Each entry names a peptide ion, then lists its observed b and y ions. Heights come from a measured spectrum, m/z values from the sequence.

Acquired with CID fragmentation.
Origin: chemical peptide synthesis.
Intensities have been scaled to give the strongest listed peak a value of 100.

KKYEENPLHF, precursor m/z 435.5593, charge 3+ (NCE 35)
129.1022 <2%> b2 2+
166.0863 <17%> y1
208.6183 <1%> y3 2+
210.6339 <1%> b3 2+
257.1446 <1%> y4 2+
257.1972 <1%> b2
275.1552 <1%> b4 2+
303.1452 <23%> y2
378.6874 <1%> y6 2+
396.6980 <9%> b6 2+
416.2292 <8%> y3
420.2605 <2%> b3
443.2087 <1%> y7 2+
445.2243 <2%> b7 2+
501.7664 <10%> b8 2+
513.2820 <100%> y4
524.7404 <2%> y8 2+
549.3031 <3%> b4
588.7878 <15%> y9 2+
627.3250 <14%> y5
678.3457 <7%> b5
756.3675 <2%> y6
792.3887 <3%> b6
885.4101 <1%> y7
889.4414 <1%> b7
1002.5255 <1%> b8
1048.4734 <1%> y8

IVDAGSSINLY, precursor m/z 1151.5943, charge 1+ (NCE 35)
328.1867 <1%> b3
399.2238 <1%> b4
409.2082 <1%> y3
456.2453 <1%> b5
522.2922 <1%> y4
543.2773 <3%> b6
609.3243 <2%> y5
630.3093 <6%> b7
696.3563 <1%> y6
743.3934 <19%> b8
753.3777 <5%> y7
824.4149 <6%> y8
857.4363 <23%> b9
939.4418 <7%> y9
970.5204 <100%> b10
1038.5103 <1%> y10

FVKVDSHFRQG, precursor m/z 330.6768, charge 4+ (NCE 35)
188.1232 <1%> b3 2+
204.0979 <1%> y2
215.4470 <1%> y5 3+
244.4576 <1%> y6 3+
247.1441 <2%> b2
254.1373 <4%> y4 2+
271.8133 <5%> b7 3+
282.8000 <1%> y7 3+
295.1708 <1%> b5 2+
315.8228 <5%> y8 3+
320.8361 <1%> b8 3+
322.6668 <2%> y5 2+
338.6869 <1%> b6 2+
358.5211 <18%> y9 3+
360.1990 <3%> y3
366.1828 <16%> y6 2+
372.8698 <2%> b9 3+
375.2391 <1%> b3
391.5439 <100%> y10 3+
407.2163 <2%> b7 2+
415.5560 <4%> b10 3+
423.6963 <7%> y7 2+
473.2305 <20%> y8 2+
474.3075 <3%> b4
480.7505 <1%> b8 2+
507.2674 <4%> y4
537.2780 <5%> y9 2+
558.8011 <1%> b9 2+
589.3344 <1%> b5
622.8304 <1%> b10 2+
644.3263 <1%> y5
676.3665 <1%> b6

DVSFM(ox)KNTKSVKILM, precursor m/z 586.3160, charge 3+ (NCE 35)
215.1026 <7%> b2
263.1424 <7%> y2
302.1347 <3%> b3
302.1985 <3%> y5 2+
376.2264 <1%> y3
449.2031 <1%> b4
460.2859 <2%> y8 2+
470.2157 <3%> b8 2+
504.3214 <7%> y4
517.3074 <4%> y9 2+
534.2631 <4%> b9 2+
577.7792 <20%> b10 2+
581.3549 <1%> y10 2+
596.2385 <1%> b5
603.3898 <3%> y5
627.3134 <5%> b11 2+
654.8726 <13%> y11 2+
690.4219 <20%> y6
691.3608 <26%> b12 2+
724.3334 <3%> b6
728.4067 <14%> y12 2+
747.9029 <33%> b13 2+
771.9227 <100%> y13 2+
804.4449 <22%> b14 2+
818.5168 <3%> y7
821.4570 <2%> y14 2+
838.3763 <2%> b7
919.5645 <2%> y8
939.4241 <4%> b8
1033.6074 <1%> y9
1067.5190 <1%> b9
1154.5510 <1%> b10
1161.7024 <1%> y10
1253.6195 <1%> b11

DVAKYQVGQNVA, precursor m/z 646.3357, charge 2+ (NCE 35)
189.1234 <1%> y2
215.1026 <1%> b2
286.1397 <2%> b3
303.1663 <2%> y3
353.1819 <1%> b6 2+
414.2347 <4%> b4
431.2249 <1%> y4
431.2269 <1%> b8 2+
488.2463 <9%> y5
495.2562 <2%> b9 2+
503.7694 <1%> y9 2+
539.2880 <7%> y10 2+
552.2776 <10%> b10 2+
577.2980 <2%> b5
587.3148 <19%> y6
601.8118 <100%> b11 2+
705.3566 <14%> b6
715.3734 <2%> y7
804.4250 <24%> b7
861.4465 <2%> b8
878.4366 <8%> y8
989.5051 <6%> b9
1006.5316 <3%> y9
1077.5687 <2%> y10
1103.5480 <2%> b10
1202.6165 <1%> b11

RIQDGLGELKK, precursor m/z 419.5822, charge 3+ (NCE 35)
138.1075 <1%> y2 2+
147.1128 <7%> y1
194.6496 <3%> y3 2+
199.6292 <2%> b3 2+
257.1426 <8%> b4 2+
259.1708 <1%> y4 2+
270.1924 <13%> b2
275.2078 <4%> y2
285.6534 <10%> b5 2+
287.6816 <42%> y5 2+
342.1954 <2%> b6 2+
344.2236 <10%> y6 2+
370.7061 <5%> b7 2+
372.7343 <62%> y7 2+
388.2918 <19%> y3
398.2510 <11%> b3
430.2478 <2%> y8 2+
435.2274 <2%> b8 2+
491.7694 <1%> b9 2+
494.2771 <1%> y9 2+
513.2780 <46%> b4
517.3344 <12%> y4
550.8192 <1%> y10 2+
555.8170 <4%> b10 2+
570.2994 <94%> b5
574.3559 <100%> y5
683.3835 <18%> b6
687.4399 <6%> y6
740.4050 <4%> b7
744.4614 <2%> y7
859.4883 <2%> y8
869.4476 <4%> b8
982.5316 <6%> b9
987.5469 <1%> y9

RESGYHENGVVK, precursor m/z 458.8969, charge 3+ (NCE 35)
147.1128 <9%> y1
173.1284 <1%> y3 2+
187.0951 <1%> b3 2+
215.6059 <1%> b4 2+
246.1812 <7%> y2
286.1510 <3%> b2
297.1375 <1%> b5 2+
323.1819 <1%> y6 2+
345.2496 <1%> y3
365.6670 <26%> b6 2+
373.1830 <1%> b3
391.7114 <16%> y7 2+
402.2711 <3%> y4
430.1883 <26%> b7 2+
430.2045 <26%> b4
473.2431 <2%> y8 2+
487.2097 <11%> b8 2+
501.7538 <2%> y9 2+
515.7205 <38%> b9 2+
516.3140 <50%> y5
545.2698 <7%> y10 2+
565.2547 <100%> b10 2+
593.2678 <39%> b5
609.7911 <1%> y11 2+
614.7889 <51%> b11 2+
645.3566 <28%> y6
730.3267 <5%> b6
782.4155 <4%> y7
859.3693 <2%> b7
945.4789 <1%> y8
973.4122 <1%> b8
1002.5003 <1%> y9
1030.4337 <1%> b9
1089.5323 <1%> y10
1129.5021 <1%> b10
1218.5750 <1%> y11

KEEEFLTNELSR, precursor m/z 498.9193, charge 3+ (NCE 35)
175.1190 <8%> y1
188.1212 <1%> y3 2+
194.0974 <1%> b3 2+
252.6425 <2%> y4 2+
258.1448 <2%> b2
262.1510 <38%> y2
309.6639 <26%> y5 2+
332.1529 <4%> b5 2+
360.1878 <54%> y6 2+
375.2350 <100%> y3
387.1874 <4%> b3
388.6949 <33%> b6 2+
416.7298 <19%> y7 2+
439.2187 <82%> b7 2+
490.2640 <19%> y8 2+
504.2776 <33%> y4
516.2300 <15%> b4
554.7853 <2%> y9 2+
560.7615 <62%> b9 2+
617.3035 <30%> b10 2+
618.3206 <69%> y5
619.3066 <21%> y10 2+
660.8195 <14%> b11 2+
663.2985 <71%> b5
683.8279 <3%> y11 2+
719.3682 <43%> y6
776.3825 <58%> b6
832.4523 <2%> y7
877.4302 <18%> b7
979.5208 <1%> y8
991.4731 <2%> b8
1108.5634 <1%> y9
1120.5157 <2%> b9
1233.5997 <1%> b10

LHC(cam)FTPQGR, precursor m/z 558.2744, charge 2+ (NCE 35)
175.1190 <11%> y1
229.1295 <2%> y4 2+
232.1404 <2%> y2
251.1503 <35%> b2
353.1876 <1%> y6 2+
360.1990 <1%> y3
411.1809 <19%> b3
442.7078 <16%> b7 2+
457.2518 <28%> y4
471.2185 <8%> b8 2+
501.7323 <58%> y8 2+
659.2970 <10%> b5
705.3679 <29%> y6
756.3497 <2%> b6
865.3985 <100%> y7
884.4083 <3%> b7
941.4298 <5%> b8

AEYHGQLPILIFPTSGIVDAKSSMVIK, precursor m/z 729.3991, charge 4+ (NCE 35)
251.1082 <1%> b4 2+
260.1969 <1%> y2
279.6190 <1%> b5 2+
288.5055 <1%> y8 3+
289.1725 <1%> y5 2+
359.2653 <1%> y3
359.8706 <1%> y10 3+
364.1503 <1%> b3
400.1903 <1%> b7 2+
416.5724 <1%> y12 3+
432.2546 <1%> y8 2+
448.7167 <2%> b8 2+
479.2657 <1%> y14 3+
490.3058 <1%> y4
501.2092 <1%> b4
505.2587 <11%> b9 2+
511.6166 <9%> y15 3+
539.3022 <1%> y10 2+
558.2307 <2%> b5
560.6394 <13%> y16 3+
561.8007 <27%> b10 2+
595.8443 <2%> y11 2+
598.3341 <7%> y17 3+
618.3428 <47%> b11 2+
624.3550 <4%> y12 2+
636.0288 <8%> y18 3+
664.3698 <3%> y6
667.8710 <3%> y13 2+
673.7234 <1%> y19 3+
686.2892 <3%> b6
691.8770 <45%> b12 2+
706.0744 <16%> y20 3+
718.3949 <3%> y14 2+
740.4034 <1%> b13 2+
743.7691 <2%> y21 3+
766.9213 <100%> y15 2+
790.9272 <2%> b14 2+
792.4648 <2%> y7
799.3734 <6%> b7
805.4624 <1%> y23 3+
834.4432 <2%> b15 2+
840.4554 <68%> y16 2+
851.1487 <3%> y24 3+
852.7771 <1%> b24 3+
862.9540 <2%> b16 2+
863.5019 <2%> y8
896.4261 <1%> b8
896.9975 <33%> y17 2+
905.5032 <6%> y25 3+
919.4960 <4%> b17 2+
923.4946 <4%> b26 3+
948.5174 <1%> y26 3+
953.5396 <14%> y18 2+
969.0302 <1%> b18 2+
978.5289 <2%> y9
1009.5101 <9%> b9
1010.0815 <5%> y19 2+
1026.5437 <1%> b19 2+
1058.6079 <2%> y20 2+
1077.5973 <1%> y10
1115.1500 <1%> y21 2+
1122.5942 <7%> b10
1207.6901 <1%> y23 2+
1235.6783 <4%> b11
1382.7467 <1%> b12
1384.7382 <1%> b26 2+